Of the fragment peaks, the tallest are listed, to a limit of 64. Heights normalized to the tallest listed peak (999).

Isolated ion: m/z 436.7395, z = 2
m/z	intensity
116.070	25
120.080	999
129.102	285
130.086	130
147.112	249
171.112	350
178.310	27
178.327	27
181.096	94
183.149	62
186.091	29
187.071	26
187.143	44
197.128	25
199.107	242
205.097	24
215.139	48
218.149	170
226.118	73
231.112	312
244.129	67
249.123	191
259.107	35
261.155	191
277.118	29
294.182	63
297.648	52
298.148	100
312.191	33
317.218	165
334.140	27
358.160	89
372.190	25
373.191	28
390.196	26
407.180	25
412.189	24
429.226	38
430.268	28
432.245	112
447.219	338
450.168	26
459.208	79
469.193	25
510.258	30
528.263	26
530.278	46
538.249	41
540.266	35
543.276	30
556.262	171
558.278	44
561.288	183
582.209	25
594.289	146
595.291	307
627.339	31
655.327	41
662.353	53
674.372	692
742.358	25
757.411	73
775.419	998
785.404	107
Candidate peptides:
- PTLEDVAK - 0.99
Chemical formula: C38H65N9O14
Calculated mass: 871.4651 Da
Mass error: -0.7 ppm
Annotation:
* 129.102 = y1-H2O
* 130.086 = y1-NH3
* 147.112 = y1
* 171.112 = a2
* 181.096 = b2-H2O
* 187.143 = internal TL-CO
* 197.128 = internal TL-H2O
* 199.107 = b2
* 215.139 = internal TL
* 218.149 = y2
* 294.182 = b3-H2O
* 312.191 = b3
* 317.218 = y3
* 358.160 = internal LED
* 432.245 = y4
* 459.208 = internal TLED
* 528.263 = a5
* 538.249 = b5-H2O
* 543.276 = y5-H2O
* 556.262 = b5
* 561.288 = y5
* 627.339 = a6
* 655.327 = b6
* 674.372 = y6
* 757.411 = y7-H2O
* 775.419 = y7

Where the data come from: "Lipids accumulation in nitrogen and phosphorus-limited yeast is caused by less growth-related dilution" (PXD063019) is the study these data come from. Species listed for the study: Yarrowia lipolytica and Rhodotorula toruloides. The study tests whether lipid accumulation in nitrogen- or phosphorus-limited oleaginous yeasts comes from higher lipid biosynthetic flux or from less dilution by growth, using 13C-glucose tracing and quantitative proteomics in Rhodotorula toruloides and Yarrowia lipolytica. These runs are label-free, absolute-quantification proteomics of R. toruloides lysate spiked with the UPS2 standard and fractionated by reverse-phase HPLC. Sample details: strain: IFO0880; material: cells; method: label-free data-dependent acquisition, Orbitrap Fusion Lumos. For digestion, trypsin was used. Peptide fragmentation: HCD.